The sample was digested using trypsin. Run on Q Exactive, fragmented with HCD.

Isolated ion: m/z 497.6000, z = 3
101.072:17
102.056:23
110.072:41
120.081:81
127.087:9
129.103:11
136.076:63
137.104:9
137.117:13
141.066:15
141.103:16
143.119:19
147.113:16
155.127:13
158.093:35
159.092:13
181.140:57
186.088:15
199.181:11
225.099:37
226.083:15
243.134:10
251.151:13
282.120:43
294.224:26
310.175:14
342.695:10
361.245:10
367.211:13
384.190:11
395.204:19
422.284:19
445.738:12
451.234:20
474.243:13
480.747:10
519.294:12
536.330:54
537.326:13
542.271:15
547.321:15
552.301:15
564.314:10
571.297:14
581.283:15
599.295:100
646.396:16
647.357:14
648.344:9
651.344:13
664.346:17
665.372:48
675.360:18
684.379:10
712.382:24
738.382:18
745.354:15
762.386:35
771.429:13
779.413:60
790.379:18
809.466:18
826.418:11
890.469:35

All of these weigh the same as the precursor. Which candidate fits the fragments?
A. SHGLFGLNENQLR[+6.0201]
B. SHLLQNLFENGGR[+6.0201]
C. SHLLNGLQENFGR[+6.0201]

Result: A, SHGLFGLNENQLR[+6.0201]. Series b and y, matched ions: 13 for A, 2 for B and 2 for C.

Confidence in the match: 99%
Identified fragments: 181.140 -> y1; 294.224 -> y2; 422.284 -> y3; 536.330 -> y4; 665.372 -> y5; 779.413 -> y6; 225.099 -> b2; 282.120 -> b3; 395.204 -> b4; 542.271 -> b5; 599.295 -> b6; 712.382 -> b7; 826.418 -> b8; 519.294 -> y4-NH3; 647.357 -> y5-H2O; 648.344 -> y5-NH3; 762.386 -> y6-NH3; 581.283 -> b6-H2O; 367.211 -> a4; 571.297 -> a6; 101.072 -> imm Q; 102.056 -> imm E; 110.072 -> imm H; 120.081 -> imm F